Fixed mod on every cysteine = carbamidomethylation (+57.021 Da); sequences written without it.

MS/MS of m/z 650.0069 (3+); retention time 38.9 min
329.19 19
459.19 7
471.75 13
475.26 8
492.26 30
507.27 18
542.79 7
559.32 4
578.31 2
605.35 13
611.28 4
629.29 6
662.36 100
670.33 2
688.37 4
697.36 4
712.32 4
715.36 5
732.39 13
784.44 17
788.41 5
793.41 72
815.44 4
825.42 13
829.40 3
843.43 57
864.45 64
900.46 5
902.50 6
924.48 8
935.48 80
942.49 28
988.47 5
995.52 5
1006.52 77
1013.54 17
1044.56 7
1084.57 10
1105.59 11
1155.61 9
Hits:
#1 LTGITGGDQVAAAMGIYGPR: 99%
Modified residues: none | Chemical formula: C84H138N24O27S | Theoretical neutral mass: 1946.9884 Da | Backbone bonds with an ion: 10 of 19 | Neutral mass: 1946.999 Da
Annotation: y3+ 329.19 | y4+ 492.26 | y5+ 605.35 | y6+ 662.36 | y7+ 793.41 | y8+ 864.45 | y9+ 935.48 | y10+ 1006.52 | y11+ 1105.59 | b8+ 715.36 | b9+ 843.43 | b10+ 942.49 | b11+ 1013.54 | b12+ 1084.57 | b13+ 1155.61 | b8-H2O+ 697.36 | b9-H2O+ 825.42 | b10-H2O+ 924.48 | b11-H2O+ 995.52
Another precursor seems to contribute: FHSLVGFLPYPQLSPSR (3+, m/z 649.02): y5+ 559.32 | y7+ 784.44 | b7+ 788.41 | y9+ 1044.56

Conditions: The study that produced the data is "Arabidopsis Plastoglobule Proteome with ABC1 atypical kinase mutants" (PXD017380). The analysed material came from Arabidopsis thaliana. The study asks how loss of ABC1 atypical kinases changes the protein composition of chloroplast plastoglobules and thylakoids in Arabidopsis. Wild type and null mutants abc1k1, abc1k3 and abc1k6 were grown on soil, and plastoglobule and thylakoid proteins were separated on two gels (biological replicates). Each lane was cut into gel slices and analysed by label-free LC-MS/MS. Recorded for this sample: strain: Col-0; time: 2.5 weeks growth; medium: soil, 16 hour photoperiod. Proteins were digested with trypsin. The data come from Q Exactive.